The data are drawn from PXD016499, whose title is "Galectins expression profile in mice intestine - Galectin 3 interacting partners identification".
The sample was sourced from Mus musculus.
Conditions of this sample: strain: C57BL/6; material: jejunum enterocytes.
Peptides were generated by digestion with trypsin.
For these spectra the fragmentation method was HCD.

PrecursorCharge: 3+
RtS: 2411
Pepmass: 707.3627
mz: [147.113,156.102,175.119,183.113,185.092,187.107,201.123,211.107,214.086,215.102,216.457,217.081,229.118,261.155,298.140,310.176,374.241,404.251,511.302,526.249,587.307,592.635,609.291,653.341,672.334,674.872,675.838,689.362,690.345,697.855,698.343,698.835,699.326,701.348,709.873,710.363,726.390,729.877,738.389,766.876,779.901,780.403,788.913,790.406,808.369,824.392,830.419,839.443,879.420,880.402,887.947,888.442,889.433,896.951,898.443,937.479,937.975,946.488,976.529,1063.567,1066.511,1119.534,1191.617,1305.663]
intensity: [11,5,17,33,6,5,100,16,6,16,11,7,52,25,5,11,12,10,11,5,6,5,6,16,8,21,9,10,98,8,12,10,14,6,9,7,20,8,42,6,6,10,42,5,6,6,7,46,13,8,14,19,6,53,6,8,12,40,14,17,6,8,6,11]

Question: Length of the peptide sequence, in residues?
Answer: Residue count: 19.

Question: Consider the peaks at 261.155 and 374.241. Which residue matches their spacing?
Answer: Observed 113.086, residue mass 113.084, matched to leucine or isoleucine (L/I).

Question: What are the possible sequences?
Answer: EVVDTTGLNQSHLSQHLNK
Conf.: 99%

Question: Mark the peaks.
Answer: 147.113 is y(1) +K, 261.155 is y(2) +N, 374.241 is y(3) +L, 511.302 is y(4) +H, 726.390 is y(6) +SQ, 976.529 is y(8) +HL, 1063.567 is y(9) +S, 1191.617 is y(10) +Q, 1305.663 is y(11) +N, 653.341 is y(11)^2+, 709.873 is y(12)^2+ +L, 738.389 is y(13)^2+ +G, 788.913 is y(14)^2+ +T, 839.443 is y(15)^2+ +T, 896.951 is y(16)^2+ +D, 946.488 is y(17)^2+ +V, 229.118 is b(2) +EV, 697.855 is b(13)^2+, 587.307 is y(10)-H2O^2+, 729.877 is y(13)-NH3^2+, 779.901 is y(14)-H2O^2+, 780.403 is y(14)-NH3^2+, 830.419 is y(15)-H2O^2+, 887.947 is y(16)-H2O^2+, 888.442 is y(16)-NH3^2+, 937.479 is y(17)-H2O^2+, 937.975 is y(17)-NH3^2+, 211.107 is b(2)-H2O, 310.176 is b(3)-H2O, 526.249 is b(5)-H2O, 201.123 is a(2), 187.107 is internal-VD-CO, 215.102 is internal-VD, 217.081 is internal-DT

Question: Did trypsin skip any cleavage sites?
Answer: No.